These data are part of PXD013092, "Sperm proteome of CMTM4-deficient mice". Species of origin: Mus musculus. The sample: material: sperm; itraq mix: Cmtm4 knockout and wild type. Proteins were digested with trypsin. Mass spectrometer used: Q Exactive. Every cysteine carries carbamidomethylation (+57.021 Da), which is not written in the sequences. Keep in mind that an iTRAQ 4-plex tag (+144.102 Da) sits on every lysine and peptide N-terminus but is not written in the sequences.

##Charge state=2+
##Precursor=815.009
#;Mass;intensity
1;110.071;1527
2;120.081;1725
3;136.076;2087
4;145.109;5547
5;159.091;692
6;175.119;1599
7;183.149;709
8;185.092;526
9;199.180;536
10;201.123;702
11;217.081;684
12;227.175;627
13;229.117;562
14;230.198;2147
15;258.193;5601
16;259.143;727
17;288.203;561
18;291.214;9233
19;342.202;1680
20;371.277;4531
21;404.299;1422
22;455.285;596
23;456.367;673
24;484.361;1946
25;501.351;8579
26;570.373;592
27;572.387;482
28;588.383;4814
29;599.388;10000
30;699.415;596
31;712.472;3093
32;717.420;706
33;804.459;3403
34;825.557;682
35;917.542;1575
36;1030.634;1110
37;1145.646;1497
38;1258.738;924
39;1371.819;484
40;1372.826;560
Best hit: IILDLISESPIK (99%)
Mods: only the fixed ones | Calculated monoisotopic mass: 1628.0004 Da | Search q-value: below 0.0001 | Taxon: Mus musculus | Neutral mass: 1628.003 Da
Annotated peaks: 145.11 [whole tag], 185.09 [SP internal], 199.18 [IL-CO internal], 201.12 [IS internal], 217.08 [SE internal], 227.18 [IL internal], 229.12 [LD internal], 230.20 [a1], 258.19 [b1], 291.21 [y1], 342.20 [ILD internal], 371.28 [b2], 404.30 [y2], 455.29 [ILDL internal], 456.37 [a3], 484.36 [b3], 501.35 [y3], 570.37 [y4-H2O], 588.38 [y4], 599.39 [b4], 699.42 [y5-H2O], 712.47 [b5], 717.42 [y5], 804.46 [y6], 825.56 [b6], 917.54 [y7], 1030.63 [y8], 1145.65 [y9], 1258.74 [y10], 1371.82 [y11], 1372.83 [y11 M+1]